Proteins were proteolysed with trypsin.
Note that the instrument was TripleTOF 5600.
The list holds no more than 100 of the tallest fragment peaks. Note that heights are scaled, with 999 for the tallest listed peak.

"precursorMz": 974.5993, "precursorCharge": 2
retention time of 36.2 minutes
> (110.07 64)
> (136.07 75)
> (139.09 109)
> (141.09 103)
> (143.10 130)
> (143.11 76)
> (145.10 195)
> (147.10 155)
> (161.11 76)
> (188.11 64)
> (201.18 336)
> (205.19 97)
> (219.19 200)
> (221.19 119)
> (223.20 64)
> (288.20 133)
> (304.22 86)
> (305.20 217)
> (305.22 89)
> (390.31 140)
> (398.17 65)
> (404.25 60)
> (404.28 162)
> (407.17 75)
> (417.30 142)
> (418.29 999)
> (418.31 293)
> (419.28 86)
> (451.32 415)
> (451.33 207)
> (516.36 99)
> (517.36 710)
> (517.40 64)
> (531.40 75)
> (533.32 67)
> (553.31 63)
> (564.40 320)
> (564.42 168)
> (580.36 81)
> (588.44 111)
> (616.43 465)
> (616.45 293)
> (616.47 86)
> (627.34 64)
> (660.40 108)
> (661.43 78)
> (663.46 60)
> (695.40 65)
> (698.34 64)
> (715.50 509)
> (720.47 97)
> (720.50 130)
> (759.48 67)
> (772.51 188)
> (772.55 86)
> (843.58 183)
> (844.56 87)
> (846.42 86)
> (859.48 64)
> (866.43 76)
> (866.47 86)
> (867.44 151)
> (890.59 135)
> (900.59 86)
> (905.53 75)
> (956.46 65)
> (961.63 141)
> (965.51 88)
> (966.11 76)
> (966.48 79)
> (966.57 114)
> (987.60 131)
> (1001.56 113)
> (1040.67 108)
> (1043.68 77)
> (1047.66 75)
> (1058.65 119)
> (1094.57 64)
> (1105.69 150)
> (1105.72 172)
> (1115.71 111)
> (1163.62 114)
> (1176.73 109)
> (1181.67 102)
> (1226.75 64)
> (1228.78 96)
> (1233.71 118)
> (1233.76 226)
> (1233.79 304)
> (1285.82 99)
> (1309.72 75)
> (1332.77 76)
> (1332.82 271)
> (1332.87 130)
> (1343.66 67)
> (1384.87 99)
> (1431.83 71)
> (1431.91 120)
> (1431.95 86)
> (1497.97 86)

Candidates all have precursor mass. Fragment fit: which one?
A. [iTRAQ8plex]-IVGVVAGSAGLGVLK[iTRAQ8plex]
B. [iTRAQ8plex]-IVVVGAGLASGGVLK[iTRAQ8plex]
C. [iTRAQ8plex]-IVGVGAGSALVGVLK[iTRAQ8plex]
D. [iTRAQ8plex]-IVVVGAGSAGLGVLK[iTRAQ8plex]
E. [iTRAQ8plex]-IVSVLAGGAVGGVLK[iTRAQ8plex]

Best fit: D
Matches (b and y ions) = 16 for A, 16 for B, 8 for C, 20 for D and 8 for E.

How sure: 99%
Matched peaks:
a1 390.31
b1 418.29
y1 451.32
b2 517.36
y2 564.40
y10-17(2+) 580.36
a3 588.44
b3 616.43
y3 663.46
b4 715.50
y4 720.50
b5 772.51
y6 890.59
b7 900.59
y7 961.63
precursor-17(2+) 966.11
b8 987.60
b9 1058.65
y9 1105.69
y10 1176.73
y11 1233.76
y12 1332.82
b13 1384.87
y13 1431.91